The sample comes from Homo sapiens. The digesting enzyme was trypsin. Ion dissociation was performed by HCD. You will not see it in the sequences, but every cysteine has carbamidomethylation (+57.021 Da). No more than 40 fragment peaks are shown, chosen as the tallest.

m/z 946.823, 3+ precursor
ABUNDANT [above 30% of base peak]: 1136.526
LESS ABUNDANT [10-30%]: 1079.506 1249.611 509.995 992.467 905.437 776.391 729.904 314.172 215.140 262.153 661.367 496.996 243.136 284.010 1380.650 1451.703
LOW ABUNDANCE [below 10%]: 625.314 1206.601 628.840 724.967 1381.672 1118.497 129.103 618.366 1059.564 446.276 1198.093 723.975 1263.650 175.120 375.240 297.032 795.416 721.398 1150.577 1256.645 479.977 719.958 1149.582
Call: ELALNTAQFAKSLAMLGSSEDNTALSR
P(correct): 99%
Mods: none
Theoretical neutral mass: 2837.4229 Da
Share of listed intensity explained: 77%
Bonds covered: 18 of 26
Precursor neutral mass: 2837.447 Da
Order not shown by the fragments: E1-L2, T6-A10, K11-L13, N22-T23
Annotated peaks:
175.12	y1
262.15	y2
375.24	y3
446.28	y4
661.37	y6
776.39	y7
905.44	y8
992.47	y9
1079.51	y10
1136.53	y11
1249.61	y12
625.31	y12++
1380.65	y13
1451.70	y14
1149.58	y22++
1206.60	y23++
243.14	b2
314.17	b3
1059.56	b10
729.90	b14++
1198.09	y23-NH3++
628.84	b12-H2O++
721.40	b14-NH3++
215.14	a2